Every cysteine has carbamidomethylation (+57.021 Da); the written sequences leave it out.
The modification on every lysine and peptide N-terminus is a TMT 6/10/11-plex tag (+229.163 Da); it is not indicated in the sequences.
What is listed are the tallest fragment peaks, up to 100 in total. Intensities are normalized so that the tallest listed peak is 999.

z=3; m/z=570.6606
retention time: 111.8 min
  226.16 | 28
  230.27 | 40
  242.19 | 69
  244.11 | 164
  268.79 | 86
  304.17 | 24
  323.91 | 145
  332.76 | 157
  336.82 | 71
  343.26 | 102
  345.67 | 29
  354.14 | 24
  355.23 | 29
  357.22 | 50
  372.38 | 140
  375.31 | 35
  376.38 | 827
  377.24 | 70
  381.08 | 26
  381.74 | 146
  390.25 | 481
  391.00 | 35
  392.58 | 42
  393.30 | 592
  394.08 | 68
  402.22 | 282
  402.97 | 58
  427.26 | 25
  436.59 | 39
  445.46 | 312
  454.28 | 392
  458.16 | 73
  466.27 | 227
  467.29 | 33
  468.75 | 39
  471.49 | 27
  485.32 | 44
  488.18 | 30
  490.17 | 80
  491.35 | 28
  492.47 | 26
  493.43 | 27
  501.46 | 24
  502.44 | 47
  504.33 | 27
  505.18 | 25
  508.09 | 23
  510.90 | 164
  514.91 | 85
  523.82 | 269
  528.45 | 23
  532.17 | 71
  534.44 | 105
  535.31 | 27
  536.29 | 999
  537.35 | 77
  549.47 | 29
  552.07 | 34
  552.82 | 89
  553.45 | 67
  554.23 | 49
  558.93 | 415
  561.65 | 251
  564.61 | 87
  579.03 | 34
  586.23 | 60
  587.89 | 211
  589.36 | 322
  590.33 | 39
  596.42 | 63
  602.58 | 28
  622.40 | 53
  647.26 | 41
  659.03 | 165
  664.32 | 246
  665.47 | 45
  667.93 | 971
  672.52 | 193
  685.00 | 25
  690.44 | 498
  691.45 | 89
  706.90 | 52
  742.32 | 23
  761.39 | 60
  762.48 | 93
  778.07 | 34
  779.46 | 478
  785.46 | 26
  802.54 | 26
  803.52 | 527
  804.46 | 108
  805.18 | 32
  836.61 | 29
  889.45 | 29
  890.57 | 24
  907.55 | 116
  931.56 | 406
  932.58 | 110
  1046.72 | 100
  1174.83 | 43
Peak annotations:
268.79,y2(2+)
332.76,y3(2+)
343.26,b1
376.38,y1
377.24,y1 13C
390.25,y4(2+)
393.30,b5-H2O(2+)
402.22,b5(2+)
454.28,y5(2+)
466.27,b6(2+)
510.90,y6(2+)
514.91,b7-H2O(2+)
523.82,b7(2+)
536.29,y2
537.35,y2 13C
561.65,y7(2+)
564.61,precursor-H2O(3+)
587.89,b8(2+)
589.36,b3
590.33,b3 13C
659.03,b9-H2O(2+)
664.32,y3
665.47,y3 13C
667.93,b9(2+)
690.44,b4
691.45,b4 13C
761.39,y4-H2O
779.46,y4
785.46,b5-H2O
803.52,b5
804.46,b5 13C
907.55,y5
931.56,b6
932.58,b6 13C
1046.72,b7
Candidate: LFVTLQDQCK
Posterior probability: 99%
PTMs: only the fixed ones
Molecular formula: C71[13C]8H130N16[15N]2O21S
Theoretical neutral mass: 1708.9588 Da
Precursor mass error: +0.7 ppm
Share of listed intensity explained: 71%
Bonds covered: 8 of 9
Protein match: E3 ubiquitin-protein ligase (PAPYR_5673, A0ABQ8UGX6)
Organism: Paratrimastix pyriformis
Precursor neutral mass: 1708.960 Da
Order not shown by the fragments: F2-V3

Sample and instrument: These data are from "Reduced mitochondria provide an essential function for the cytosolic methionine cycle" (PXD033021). The biological material was derived from Paratrimastix pyriformis. Experimental condition: material: cells; tmt channels: differential centrifugation subcellular fractions (LOPIT). The sample was digested using trypsin. Spectra were recorded on Orbitrap Fusion using CID fragmentation. Fragment masses are of low resolution, good to about 0.5 m/z.